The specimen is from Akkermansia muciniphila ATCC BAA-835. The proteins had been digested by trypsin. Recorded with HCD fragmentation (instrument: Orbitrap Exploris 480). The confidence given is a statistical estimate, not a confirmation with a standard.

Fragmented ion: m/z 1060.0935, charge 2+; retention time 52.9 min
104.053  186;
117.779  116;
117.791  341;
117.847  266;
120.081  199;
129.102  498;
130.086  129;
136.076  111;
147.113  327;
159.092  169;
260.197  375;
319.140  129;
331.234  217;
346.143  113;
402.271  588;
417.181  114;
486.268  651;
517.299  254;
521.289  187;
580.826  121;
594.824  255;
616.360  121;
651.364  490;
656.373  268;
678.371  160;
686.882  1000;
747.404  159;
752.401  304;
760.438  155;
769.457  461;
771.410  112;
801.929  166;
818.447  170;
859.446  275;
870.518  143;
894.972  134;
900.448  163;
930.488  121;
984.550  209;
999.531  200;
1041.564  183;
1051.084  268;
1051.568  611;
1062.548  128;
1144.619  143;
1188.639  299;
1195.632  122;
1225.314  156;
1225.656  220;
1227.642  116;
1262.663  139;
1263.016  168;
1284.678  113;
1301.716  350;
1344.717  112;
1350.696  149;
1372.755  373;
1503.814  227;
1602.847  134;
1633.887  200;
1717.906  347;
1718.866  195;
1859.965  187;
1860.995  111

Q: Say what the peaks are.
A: {"686.882": "b13++", "486.268": "b4", "1051.568": "precursor-NH3++", "402.271": "y4", "129.102": "y1-H2O", "651.364": "b12++", "769.457": "b7", "260.197": "y2", "1372.755": "b13", "1301.716": "b12", "1717.906": "b16", "147.113": "y1", "752.401": "b14++", "1188.639": "b11", "859.446": "b16++", "656.373": "b6", "1051.084": "precursor-H2O++", "594.824": "b11++", "517.299": "y5", "1503.814": "b14", "331.234": "y3", "984.550": "b9", "1633.887": "y16", "120.081": "F immonium", "521.289": "b10++", "1859.965": "b18", "104.053": "M immonium", "1041.564": "b10", "818.447": "y8", "801.929": "b15++", "678.371": "b13-NH3++", "747.404": "y7", "1350.696": "y13", "870.518": "b8", "894.972": "b17++", "1602.847": "b15", "130.086": "y1-NH3", "319.140": "int. NGF", "616.360": "y6", "930.488": "b18++", "417.181": "int. AMVD", "346.143": "int. MVD", "1284.678": "b12-NH3"}

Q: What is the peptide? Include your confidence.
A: RITDAVITNGFLAMVDAAIK
Posterior probability: 90%

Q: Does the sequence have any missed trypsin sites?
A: Uncut after R1; total 1.